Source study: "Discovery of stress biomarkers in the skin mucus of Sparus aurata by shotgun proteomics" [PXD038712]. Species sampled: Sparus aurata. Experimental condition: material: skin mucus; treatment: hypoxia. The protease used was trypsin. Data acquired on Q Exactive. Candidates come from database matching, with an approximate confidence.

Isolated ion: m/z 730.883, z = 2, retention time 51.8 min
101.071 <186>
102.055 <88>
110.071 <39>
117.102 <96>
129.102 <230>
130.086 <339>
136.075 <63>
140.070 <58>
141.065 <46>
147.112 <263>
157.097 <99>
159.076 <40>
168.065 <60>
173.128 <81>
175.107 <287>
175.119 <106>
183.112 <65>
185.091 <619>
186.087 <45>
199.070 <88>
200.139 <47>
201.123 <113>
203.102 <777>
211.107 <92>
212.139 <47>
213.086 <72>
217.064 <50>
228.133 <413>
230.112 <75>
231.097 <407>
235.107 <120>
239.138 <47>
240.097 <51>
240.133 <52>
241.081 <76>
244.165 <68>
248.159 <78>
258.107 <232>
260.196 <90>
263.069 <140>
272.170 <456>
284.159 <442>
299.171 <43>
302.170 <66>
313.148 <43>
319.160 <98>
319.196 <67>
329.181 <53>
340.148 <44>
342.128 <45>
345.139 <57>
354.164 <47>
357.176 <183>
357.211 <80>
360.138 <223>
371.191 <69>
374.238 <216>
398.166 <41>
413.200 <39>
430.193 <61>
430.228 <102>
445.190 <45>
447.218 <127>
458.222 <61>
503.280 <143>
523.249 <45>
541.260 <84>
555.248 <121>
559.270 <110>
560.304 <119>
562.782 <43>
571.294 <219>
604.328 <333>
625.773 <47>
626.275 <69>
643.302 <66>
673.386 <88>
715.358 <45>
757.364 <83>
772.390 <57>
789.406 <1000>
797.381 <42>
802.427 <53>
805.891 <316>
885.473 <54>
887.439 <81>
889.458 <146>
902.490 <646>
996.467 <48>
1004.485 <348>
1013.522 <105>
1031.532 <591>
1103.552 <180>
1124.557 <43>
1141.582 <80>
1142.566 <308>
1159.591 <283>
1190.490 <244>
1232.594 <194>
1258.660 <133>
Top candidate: TTVQELGQTENLK
How sure: 99%
Alternatives: nothing close
PTMs: none
Chemical formula: C61H105N17O24
Calculated monoisotopic mass: 1459.7518 Da
Explained intensity: 62%
Bond coverage: 10 of 12
From protein: Plectin b (LOC115567390, A0A671WSJ2)
Protein positions: 2723-2735
Neutral mass: 1459.751 Da
Residues the ladder does not order: G7-Q8
Ions assigned:
- immonium Q, 101.071
- immonium E, 102.055
- y1-H2O, 129.102
- y1-NH3, 130.086
- y1, 147.112
- internal-TV-CO, 173.128
- a2, 175.107
- internal-TV-H2O, 183.112
- b2-H2O, 185.091
- internal-GQ, 186.087
- internal-VQ-CO, 200.139
- internal-TV, 201.123
- b2, 203.102
- internal-VQ, 228.133
- internal-QT, 230.112
- internal-QE-H2O, 240.097
- internal-QE, 258.107
- y2, 260.196
- b3-H2O, 284.159
- internal-LGQ, 299.171
- b3, 302.170
- internal-TVQ, 329.181
- internal-TEN, 345.139
- internal-VQE, 357.176
- y3-NH3, 357.211
- internal-QEL, 371.191
- y3, 374.238
- b4-NH3, 413.200
- b4, 430.228
- internal-TVQE, 458.222
- y4, 503.280
- b5-H2O, 541.260
- b5, 559.270
- y10-H2O 2+, 571.294
- y5, 604.328
- y6-NH3, 715.358
- y7, 789.406
- y8, 902.490
- y9-H2O, 1013.522
- y9, 1031.532
- y10-H2O, 1141.582
- y10-NH3, 1142.566
- y10, 1159.591
- y11, 1258.660
Probably co-isolated: TEEVDSEIIQGDK/2 at m/z 731.85, with b2 231.097, y3 319.160, b3 360.138, y4 447.218, y5 560.304, y6 673.386, y7 802.427, y8 889.458, y9 1004.485, y10 1103.552, y11 1232.594